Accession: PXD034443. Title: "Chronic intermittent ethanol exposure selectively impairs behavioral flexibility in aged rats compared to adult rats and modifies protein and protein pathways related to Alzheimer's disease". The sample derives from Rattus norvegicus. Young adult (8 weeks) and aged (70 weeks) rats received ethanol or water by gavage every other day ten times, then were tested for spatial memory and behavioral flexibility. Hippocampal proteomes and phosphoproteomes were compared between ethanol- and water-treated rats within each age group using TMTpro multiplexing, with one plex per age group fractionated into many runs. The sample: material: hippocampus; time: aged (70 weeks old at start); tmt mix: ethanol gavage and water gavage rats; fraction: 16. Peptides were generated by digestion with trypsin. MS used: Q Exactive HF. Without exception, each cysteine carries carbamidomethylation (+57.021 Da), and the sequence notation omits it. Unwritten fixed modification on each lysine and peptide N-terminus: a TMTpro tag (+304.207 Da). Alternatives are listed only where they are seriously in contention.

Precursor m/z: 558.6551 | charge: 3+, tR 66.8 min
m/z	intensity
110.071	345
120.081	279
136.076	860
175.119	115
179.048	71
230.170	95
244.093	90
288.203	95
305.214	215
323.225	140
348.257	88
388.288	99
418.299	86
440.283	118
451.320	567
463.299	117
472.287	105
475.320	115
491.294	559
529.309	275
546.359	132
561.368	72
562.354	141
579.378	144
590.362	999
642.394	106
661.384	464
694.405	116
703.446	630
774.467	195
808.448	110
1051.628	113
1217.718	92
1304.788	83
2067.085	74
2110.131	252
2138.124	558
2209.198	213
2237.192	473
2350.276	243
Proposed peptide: WVIYNDQK 99%
Modified residues: only the fixed ones; Elemental formula: C66[13C]14H122N14[15N]4O20; Calculated mass: 1672.9434 Da; Mass error: +0.0 ppm; Explained intensity: 48%; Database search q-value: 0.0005; Protein: Ubiquitin carboxyl-terminal hydrolase (Usp5, A6ILL7); Species: Rattus norvegicus; Residues the ladder does not order: none
Peak identities: imm Y 136.076, internal DQ 244.093, whole tag 305.214, y1 451.320, a1 463.299, b1 491.294, y2-H2O 561.368, y2-NH3 562.354, y2 579.378, b2 590.362, y3 694.405, b3 703.446, y4 808.448